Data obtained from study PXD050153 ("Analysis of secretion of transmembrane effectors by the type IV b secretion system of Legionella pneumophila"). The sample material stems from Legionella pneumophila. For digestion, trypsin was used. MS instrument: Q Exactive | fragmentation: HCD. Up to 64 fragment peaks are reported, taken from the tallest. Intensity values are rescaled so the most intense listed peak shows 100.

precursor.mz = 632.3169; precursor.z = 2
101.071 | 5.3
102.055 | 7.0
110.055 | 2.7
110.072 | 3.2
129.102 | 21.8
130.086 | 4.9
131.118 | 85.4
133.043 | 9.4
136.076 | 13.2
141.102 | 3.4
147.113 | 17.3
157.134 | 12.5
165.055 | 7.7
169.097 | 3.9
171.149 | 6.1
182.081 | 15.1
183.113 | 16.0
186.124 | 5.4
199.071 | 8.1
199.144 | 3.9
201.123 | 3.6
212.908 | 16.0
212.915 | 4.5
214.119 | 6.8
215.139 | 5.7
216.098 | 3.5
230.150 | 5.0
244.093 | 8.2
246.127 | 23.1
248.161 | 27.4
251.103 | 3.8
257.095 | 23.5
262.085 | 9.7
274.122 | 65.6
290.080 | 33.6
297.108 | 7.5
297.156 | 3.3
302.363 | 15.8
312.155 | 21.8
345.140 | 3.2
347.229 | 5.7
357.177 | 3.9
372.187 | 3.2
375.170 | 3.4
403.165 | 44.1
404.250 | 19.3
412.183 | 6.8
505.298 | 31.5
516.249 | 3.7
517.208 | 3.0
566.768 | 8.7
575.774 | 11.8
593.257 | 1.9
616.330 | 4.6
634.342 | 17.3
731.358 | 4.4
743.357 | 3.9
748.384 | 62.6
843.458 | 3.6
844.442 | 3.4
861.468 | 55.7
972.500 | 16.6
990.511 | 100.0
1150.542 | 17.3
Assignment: LC[Carbamidomethyl]ELNETGVTK
Conf.: 99%
Other candidates: none
Modifications: carbamidomethylation on C2
Calculated mass: 1262.6177 Da
Precursor error: +1.3 ppm
Bond coverage: 10 of 10
Order not shown by the fragments: none
Interpreted peaks: immonium E (102.06) | y1-H2O (129.10) | y1-NH3 (130.09) | immonium C(cam) (133.04) | y1 (147.11) | internal VT-H2O (183.11) | internal VT (201.12) | internal NE-CO (216.10) | y2-H2O (230.15) | internal NE (244.09) | a2 (246.13) | y2 (248.16) | internal C[Carbamidomethyl]E-CO (262.09) | b2 (274.12) | internal C[Carbamidomethyl]E (290.08) | internal NET (345.14) | y3 (347.23) | internal ELN (357.18) | a3 (375.17) | b3 (403.17) | y4 (404.25) | y5 (505.30) | b4 (516.25) | internal C[Carbamidomethyl]ELN (517.21) | y10-H2O^2 (566.77) | y10^2 (575.77) | y6-H2O (616.33) | y6 (634.34) | y7-NH3 (731.36) | y7 (748.38) | y8-H2O (843.46) | y8-NH3 (844.44) | y8 (861.47) | y9-H2O (972.50) | y9 (990.51) | y10 (1150.54)